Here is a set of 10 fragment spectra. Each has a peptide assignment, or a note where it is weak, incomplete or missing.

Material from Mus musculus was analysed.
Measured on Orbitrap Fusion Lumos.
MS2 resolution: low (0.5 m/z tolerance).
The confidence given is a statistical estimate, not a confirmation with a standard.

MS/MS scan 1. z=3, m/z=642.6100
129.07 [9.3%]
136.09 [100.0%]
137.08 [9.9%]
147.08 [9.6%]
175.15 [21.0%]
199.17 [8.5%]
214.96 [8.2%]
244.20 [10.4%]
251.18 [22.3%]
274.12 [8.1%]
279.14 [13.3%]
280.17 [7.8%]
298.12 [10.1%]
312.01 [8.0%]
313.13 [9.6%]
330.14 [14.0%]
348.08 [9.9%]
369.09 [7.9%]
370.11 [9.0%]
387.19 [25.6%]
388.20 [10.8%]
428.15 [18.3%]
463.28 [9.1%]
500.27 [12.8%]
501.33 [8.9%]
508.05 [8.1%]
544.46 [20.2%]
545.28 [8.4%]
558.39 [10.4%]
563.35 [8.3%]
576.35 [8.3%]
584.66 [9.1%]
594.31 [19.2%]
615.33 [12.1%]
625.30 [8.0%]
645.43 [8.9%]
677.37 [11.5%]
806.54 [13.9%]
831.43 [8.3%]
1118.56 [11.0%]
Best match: MFLAYQDQS[+79.9663]FDIPDR
Confidence: probable, 95%
Peak identities:
- 136.09: immonium Y
- 175.15: y1
- 251.18: a2
- 279.14: b2
- 369.09: y3-H2O
- 370.11: y3-NH3
- 387.19: y3
- 463.28: b4
- 500.27: y4
- 615.33: y5
- 831.43: y7-H3PO4

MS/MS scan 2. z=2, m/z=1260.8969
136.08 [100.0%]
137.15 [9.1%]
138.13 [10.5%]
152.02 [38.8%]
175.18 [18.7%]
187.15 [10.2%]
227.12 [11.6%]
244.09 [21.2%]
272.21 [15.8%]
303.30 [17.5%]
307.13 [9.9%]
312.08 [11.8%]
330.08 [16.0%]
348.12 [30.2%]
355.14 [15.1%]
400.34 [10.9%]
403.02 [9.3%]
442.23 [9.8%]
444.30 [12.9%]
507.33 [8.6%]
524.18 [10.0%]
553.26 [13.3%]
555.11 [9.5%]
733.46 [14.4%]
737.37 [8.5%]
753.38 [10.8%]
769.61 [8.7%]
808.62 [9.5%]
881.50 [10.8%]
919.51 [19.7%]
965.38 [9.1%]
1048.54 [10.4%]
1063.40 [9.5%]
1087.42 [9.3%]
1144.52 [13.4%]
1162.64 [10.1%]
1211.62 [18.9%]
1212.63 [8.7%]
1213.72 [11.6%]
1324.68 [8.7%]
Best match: none found

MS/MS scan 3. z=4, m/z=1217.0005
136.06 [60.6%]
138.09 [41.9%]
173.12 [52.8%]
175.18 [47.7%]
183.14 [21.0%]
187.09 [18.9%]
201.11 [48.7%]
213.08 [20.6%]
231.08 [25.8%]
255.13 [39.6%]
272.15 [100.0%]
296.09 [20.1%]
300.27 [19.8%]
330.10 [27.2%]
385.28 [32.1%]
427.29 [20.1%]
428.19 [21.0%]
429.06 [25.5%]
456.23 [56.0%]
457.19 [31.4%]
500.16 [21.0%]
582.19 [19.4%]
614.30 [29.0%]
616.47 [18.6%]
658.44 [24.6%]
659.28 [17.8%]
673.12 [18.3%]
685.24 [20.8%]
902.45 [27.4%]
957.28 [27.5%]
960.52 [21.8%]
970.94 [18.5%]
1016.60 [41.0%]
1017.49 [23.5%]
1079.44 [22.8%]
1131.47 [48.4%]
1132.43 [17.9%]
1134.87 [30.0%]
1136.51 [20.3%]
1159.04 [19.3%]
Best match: none found

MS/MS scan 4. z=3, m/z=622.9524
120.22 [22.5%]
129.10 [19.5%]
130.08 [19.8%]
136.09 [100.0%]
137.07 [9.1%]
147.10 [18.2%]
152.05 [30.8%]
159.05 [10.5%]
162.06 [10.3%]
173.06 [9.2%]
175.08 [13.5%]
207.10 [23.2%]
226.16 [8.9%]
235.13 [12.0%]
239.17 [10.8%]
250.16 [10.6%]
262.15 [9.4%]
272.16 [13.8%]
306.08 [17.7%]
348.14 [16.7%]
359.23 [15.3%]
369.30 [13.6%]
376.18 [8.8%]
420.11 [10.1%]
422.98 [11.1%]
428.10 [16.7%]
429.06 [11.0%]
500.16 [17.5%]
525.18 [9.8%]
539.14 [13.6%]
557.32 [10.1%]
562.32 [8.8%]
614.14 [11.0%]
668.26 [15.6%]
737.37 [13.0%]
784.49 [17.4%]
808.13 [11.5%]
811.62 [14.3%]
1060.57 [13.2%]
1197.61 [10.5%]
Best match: FSVTHHYLVQES[+79.9663]PDK
Confidence: confident, 99%
Peak identities:
- 120.22: immonium F
- 129.10: y1-H2O
- 130.08: y1-NH3
- 136.09: immonium Y
- 147.10: y1
- 207.10: a2
- 235.13: b2
- 262.15: y2
- 306.08: a3
- 359.23: y3
- 428.10: y4-H3PO4 or b7-H2O^2+
- 557.32: y5-H3PO4
- 784.49: y7-H3PO4
- 1060.57: y9-H3PO4
- 1197.61: y10-H3PO4

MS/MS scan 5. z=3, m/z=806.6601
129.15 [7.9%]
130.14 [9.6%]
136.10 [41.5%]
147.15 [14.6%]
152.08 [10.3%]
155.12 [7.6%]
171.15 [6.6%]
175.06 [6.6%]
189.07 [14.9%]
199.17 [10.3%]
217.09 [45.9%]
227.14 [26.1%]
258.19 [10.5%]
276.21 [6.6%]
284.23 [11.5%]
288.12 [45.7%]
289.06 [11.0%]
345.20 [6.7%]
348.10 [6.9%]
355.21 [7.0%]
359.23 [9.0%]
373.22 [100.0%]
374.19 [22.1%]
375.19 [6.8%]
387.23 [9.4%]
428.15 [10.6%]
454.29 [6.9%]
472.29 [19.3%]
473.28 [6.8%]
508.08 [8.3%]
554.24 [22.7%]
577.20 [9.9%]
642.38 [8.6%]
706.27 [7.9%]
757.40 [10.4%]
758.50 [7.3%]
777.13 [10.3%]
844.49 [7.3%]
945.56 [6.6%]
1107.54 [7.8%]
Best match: no peptide assigned

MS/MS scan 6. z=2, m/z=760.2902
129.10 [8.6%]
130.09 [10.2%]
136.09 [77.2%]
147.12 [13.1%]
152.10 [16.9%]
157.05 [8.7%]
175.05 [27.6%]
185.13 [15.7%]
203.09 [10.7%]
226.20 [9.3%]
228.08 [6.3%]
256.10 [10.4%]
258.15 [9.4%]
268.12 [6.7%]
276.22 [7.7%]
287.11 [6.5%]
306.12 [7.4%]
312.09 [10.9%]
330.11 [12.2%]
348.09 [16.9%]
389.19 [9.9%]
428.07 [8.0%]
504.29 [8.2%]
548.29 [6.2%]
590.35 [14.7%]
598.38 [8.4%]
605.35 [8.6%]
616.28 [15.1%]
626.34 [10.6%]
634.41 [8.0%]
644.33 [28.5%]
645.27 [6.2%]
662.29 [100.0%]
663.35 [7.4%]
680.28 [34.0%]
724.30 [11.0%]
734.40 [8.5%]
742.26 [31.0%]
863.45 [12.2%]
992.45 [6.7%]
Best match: DSAS[+79.9663]SEEETDLEK
Confidence: possible, 50%
Next best: DSASS[+79.9663]EEETDLEK (unlikely, 35%); DS[+79.9663]ASSEEETDLEK (unlikely, 10%)
The doubt is over which residue is modified.
Peak identities for the leading candidate:
- 129.10: y1-H2O
- 130.09: y1-NH3
- 147.12: y1
- 175.05: a2
- 185.13: b2-H2O
- 203.09: b2
- 256.10: b3-H2O
- 258.15: y2-H2O
- 276.22: y2
- 389.19: y3
- 504.29: y4
- 605.35: y5
- 734.40: y6
- 863.45: y7
- 992.45: y8

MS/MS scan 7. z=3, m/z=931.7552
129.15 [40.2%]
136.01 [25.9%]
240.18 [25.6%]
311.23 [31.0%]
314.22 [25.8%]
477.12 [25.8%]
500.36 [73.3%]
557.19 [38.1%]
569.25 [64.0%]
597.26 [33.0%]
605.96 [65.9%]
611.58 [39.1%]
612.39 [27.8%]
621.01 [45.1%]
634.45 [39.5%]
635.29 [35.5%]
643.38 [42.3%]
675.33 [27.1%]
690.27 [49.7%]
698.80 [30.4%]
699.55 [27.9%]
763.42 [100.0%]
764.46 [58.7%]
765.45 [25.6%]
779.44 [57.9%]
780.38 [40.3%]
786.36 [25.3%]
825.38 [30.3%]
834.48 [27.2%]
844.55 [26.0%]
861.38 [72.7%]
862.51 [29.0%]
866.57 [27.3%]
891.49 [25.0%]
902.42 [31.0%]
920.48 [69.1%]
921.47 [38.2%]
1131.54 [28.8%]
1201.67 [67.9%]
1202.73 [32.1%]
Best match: not identified

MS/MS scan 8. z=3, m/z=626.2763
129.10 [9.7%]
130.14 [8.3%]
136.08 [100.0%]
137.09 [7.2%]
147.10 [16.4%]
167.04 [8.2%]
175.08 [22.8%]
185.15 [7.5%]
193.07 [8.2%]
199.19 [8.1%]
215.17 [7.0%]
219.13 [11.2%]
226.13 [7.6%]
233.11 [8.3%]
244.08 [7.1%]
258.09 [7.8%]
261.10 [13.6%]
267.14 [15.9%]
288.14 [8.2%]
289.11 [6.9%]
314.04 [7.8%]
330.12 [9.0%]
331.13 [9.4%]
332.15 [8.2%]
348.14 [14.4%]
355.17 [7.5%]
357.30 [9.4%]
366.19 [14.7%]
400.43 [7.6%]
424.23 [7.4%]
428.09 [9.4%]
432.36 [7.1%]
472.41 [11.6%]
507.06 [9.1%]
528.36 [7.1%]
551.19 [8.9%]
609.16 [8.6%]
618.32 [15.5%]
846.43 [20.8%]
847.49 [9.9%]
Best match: no confident match

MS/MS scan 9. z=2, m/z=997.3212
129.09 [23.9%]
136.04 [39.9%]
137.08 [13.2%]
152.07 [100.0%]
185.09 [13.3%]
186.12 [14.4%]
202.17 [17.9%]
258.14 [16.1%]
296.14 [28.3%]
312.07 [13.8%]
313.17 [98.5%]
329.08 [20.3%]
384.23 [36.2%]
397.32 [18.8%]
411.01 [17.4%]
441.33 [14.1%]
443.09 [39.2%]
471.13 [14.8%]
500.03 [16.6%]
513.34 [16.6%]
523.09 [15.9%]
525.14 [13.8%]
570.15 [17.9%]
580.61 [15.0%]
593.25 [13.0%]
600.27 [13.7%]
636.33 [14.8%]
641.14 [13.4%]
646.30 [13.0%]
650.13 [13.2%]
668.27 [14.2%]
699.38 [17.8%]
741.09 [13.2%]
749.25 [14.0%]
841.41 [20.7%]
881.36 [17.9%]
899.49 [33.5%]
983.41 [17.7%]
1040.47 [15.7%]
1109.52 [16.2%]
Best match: no confident match

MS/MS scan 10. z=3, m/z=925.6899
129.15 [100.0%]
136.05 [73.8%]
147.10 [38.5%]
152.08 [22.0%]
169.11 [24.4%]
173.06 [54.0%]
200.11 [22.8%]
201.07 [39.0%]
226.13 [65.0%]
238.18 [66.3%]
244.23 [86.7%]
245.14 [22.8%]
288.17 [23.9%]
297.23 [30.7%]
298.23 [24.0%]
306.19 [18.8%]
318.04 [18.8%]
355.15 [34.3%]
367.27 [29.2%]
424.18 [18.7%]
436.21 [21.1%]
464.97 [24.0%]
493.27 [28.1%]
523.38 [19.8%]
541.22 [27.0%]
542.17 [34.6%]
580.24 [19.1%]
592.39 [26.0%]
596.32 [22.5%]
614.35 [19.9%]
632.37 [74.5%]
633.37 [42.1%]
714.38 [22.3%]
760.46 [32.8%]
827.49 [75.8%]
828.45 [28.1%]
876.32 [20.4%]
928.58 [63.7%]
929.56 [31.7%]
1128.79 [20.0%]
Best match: unassigned